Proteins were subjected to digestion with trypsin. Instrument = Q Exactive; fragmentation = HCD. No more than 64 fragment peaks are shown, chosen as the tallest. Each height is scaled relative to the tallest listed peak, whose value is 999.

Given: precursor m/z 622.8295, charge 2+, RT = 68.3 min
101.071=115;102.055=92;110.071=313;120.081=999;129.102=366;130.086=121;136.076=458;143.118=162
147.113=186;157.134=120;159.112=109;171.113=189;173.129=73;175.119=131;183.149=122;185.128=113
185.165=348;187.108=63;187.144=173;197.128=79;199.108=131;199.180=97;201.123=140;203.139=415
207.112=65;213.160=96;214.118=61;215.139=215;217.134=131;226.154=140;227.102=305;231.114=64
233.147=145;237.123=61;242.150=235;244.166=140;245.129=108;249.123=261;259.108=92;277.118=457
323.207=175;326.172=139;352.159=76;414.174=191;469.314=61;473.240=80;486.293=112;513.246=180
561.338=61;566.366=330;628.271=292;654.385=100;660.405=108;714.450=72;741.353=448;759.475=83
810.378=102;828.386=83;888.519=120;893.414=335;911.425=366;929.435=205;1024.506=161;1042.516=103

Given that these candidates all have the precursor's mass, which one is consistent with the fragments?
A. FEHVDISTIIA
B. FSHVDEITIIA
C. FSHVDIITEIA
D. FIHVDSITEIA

A, that is, FEHVDISTIIA.

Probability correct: 99%
Peak identities: 102.055 is E immonium, 110.071 is H immonium, 120.081 is F immonium, 173.129 is int. IS-CO, 185.128 is y2-H2O, 187.144 is int. TI-CO, 197.128 is int. TI-H2O, 201.123 is int. IS, 203.139 is y2, 215.139 is int. TI, 249.123 is a2, 259.108 is b2-H2O, 277.118 is b2, 352.159 is int. HVD, 414.174 is b3, 486.293 is y5-H2O, 513.246 is b4, 628.271 is b5, 741.353 is b6, 810.378 is b7-H2O, 828.386 is b7, 911.425 is b8-H2O, 929.435 is b8, 1024.506 is b9-H2O, 1042.516 is b9